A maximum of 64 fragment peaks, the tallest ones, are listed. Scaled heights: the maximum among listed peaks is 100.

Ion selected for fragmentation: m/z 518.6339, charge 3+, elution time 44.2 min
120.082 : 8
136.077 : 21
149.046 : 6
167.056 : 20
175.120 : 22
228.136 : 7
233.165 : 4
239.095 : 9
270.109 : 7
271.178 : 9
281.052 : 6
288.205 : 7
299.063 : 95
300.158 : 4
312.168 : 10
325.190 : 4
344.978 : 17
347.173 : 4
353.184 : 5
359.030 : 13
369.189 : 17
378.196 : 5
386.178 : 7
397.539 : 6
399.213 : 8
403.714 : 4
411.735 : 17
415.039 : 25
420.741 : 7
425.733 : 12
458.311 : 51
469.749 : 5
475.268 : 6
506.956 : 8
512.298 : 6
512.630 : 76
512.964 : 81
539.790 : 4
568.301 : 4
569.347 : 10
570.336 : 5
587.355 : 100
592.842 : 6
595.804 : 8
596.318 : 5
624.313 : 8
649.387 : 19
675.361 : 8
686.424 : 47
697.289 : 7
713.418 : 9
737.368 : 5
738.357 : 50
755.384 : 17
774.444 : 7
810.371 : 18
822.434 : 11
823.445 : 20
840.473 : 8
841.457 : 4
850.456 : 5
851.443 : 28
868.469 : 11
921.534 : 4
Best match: QQIRDNIVEGIIR (secure, 99%)
Modifications: none | Monoisotopic mass: 1552.8685 Da | Precursor mass error: +7.3 ppm | Neutral mass: 1552.880 Da | Order taken from the database: R4-N6, G10-I11
Assigned peaks:
120.082 : 8 "?"
136.077 : 21 "?"
149.046 : 6 "?"
167.056 : 20 "?"
175.120 : 22 "y1"
228.136 : 7 "NI internal"
233.165 : 4 "?"
239.095 : 9 "?"
270.109 : 7 "?"
271.178 : 9 "y2-17"
281.052 : 6 "?"
288.205 : 7 "y2"
299.063 : 95 "?"
300.158 : 4 "EGI internal"
312.168 : 10 "b5-18(2+)"
325.190 : 4 "?"
344.978 : 17 "?"
347.173 : 4 "?"
353.184 : 5 "b3-17"
359.030 : 13 "?"
369.189 : 17 "b6-18(2+)"
378.196 : 5 "b6(2+)"
386.178 : 7 "RDN internal"
397.539 : 6 "?"
399.213 : 8 "?"
403.714 : 4 "?"
411.735 : 17 "?"
415.039 : 25 "?"
420.741 : 7 "?"
425.733 : 12 "b7-18(2+)"
458.311 : 51 "y4"
469.749 : 5 "?"
475.268 : 6 "b8-18(2+)"
506.956 : 8 "?"
512.298 : 6 "?"
512.630 : 76 "precursor-18(3+)"
512.964 : 81 "precursor-18(3+) 13C"
539.790 : 4 "b9-18(2+)"
568.301 : 4 "b10-18(2+)"
569.347 : 10 "y5-18"
570.336 : 5 "?"
587.355 : 100 "y5"
592.842 : 6 "y10(2+)"
595.804 : 8 "?"
596.318 : 5 "?"
624.313 : 8 "b5-17"
649.387 : 19 "y11(2+)"
675.361 : 8 "?"
686.424 : 47 "y6"
697.289 : 7 "?"
713.418 : 9 "y12(2+)"
737.368 : 5 "b6-18"
738.357 : 50 "b6-17"
755.384 : 17 "b6"
774.444 : 7 "?"
810.371 : 18 "?"
822.434 : 11 "?"
823.445 : 20 "?"
840.473 : 8 "a7"
841.457 : 4 "?"
850.456 : 5 "b7-18"
851.443 : 28 "b7-17"
868.469 : 11 "b7"
921.534 : 4 "?"

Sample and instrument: Material from Homo sapiens was analysed. For digestion, trypsin was used. The spectra were recorded with HCD fragmentation.